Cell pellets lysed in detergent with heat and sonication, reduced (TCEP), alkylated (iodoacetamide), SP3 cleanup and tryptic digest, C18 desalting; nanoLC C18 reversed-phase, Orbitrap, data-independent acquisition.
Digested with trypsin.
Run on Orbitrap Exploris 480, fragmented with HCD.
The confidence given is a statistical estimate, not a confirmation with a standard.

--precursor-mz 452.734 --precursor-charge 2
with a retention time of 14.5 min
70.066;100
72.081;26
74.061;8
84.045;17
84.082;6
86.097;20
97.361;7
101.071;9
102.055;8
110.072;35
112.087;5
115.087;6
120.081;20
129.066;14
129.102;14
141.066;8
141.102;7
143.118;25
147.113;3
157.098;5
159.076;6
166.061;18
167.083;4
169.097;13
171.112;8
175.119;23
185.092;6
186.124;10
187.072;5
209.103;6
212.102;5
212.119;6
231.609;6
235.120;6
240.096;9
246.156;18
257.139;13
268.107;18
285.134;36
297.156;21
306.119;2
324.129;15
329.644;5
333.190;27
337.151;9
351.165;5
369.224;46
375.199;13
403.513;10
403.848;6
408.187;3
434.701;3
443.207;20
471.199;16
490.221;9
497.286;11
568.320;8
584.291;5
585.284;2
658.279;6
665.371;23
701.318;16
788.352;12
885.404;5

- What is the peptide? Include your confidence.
  (pyro)-QQPAQPPR
Confidence: 0.99
Other contenders: none close

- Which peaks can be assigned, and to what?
  - 70.066: immonium P
- 84.045: a1
- 101.071: immonium Q
- 112.087: immonium R-17
- 175.119: y1
- 212.102: a2
- 240.096: b2
- 297.156: int(QPA)
- 333.190: y6^2
- 337.151: b3
- 369.224: y3
- 408.187: b4
- 497.286: y4
- 568.320: y5
- 665.371: y6

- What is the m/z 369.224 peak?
  m/z 369.224 = y3; the last 3 residues (PPR), charge 1+.

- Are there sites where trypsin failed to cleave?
  None present.